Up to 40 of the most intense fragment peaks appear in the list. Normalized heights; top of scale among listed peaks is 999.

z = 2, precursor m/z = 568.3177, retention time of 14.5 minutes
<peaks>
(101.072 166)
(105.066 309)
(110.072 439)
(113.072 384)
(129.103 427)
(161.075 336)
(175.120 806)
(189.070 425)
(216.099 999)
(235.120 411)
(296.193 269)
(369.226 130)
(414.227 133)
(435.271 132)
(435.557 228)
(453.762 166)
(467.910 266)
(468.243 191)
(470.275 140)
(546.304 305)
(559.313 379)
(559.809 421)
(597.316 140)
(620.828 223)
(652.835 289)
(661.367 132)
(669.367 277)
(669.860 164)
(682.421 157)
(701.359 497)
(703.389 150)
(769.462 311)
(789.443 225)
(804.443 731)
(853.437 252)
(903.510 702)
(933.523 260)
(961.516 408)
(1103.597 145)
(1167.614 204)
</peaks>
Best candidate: SQVTERFLR [high]
Modifications: none | Matched intensity: 49% | Bond coverage: 4 of 8 | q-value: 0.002 | From protein: Peptidase T (pepT, A0A8S0WWP2) | Position in protein: 2-10 | Observed mass: 1134.621 Da | Order taken from the database: S1-Q2, V3-E5, F7-L8
Peak identities:
<peaks>
(101.072 166) (immonium Q)
(105.066 309) (unknown)
(110.072 439) (unknown)
(113.072 384) (unknown)
(129.103 427) (unknown)
(161.075 336) (unknown)
(175.120 806) (y1)
(189.070 425) (unknown)
(216.099 999) (b2)
(235.120 411) (unknown)
(296.193 269) (y4^2+)
(369.226 130) (unknown)
(414.227 133) (unknown)
(435.271 132) (y3)
(435.557 228) (unknown)
(453.762 166) (unknown)
(467.910 266) (unknown)
(468.243 191) (unknown)
(470.275 140) (unknown)
(546.304 305) (internal-ERFL)
(559.313 379) (p-H2O^2+)
(559.809 421) (p-NH3^2+)
(597.316 140) (unknown)
(620.828 223) (unknown)
(652.835 289) (unknown)
(661.367 132) (unknown)
(669.367 277) (unknown)
(669.860 164) (unknown)
(682.421 157) (unknown)
(701.359 497) (b6)
(703.389 150) (y5-NH3)
(769.462 311) (unknown)
(789.443 225) (unknown)
(804.443 731) (y6-NH3)
(853.437 252) (unknown)
(903.510 702) (y7-NH3)
(933.523 260) (a8)
(961.516 408) (b8)
(1103.597 145) (unknown)
(1167.614 204) (unknown)
</peaks>

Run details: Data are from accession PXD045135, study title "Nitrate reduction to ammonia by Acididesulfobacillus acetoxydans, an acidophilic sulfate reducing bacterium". The biological material was derived from Acididesulfobacillus acetoxydans. Sample details: strain: DSM 29876; material: cells; medium: anoxic basal medium with glycerol and yeast extract; time: mid-exponential phase; treatment: sulfate as electron acceptor (20 mM sulfate). The protease used was trypsin. Acquisition: HCD on Orbitrap Exploris 480.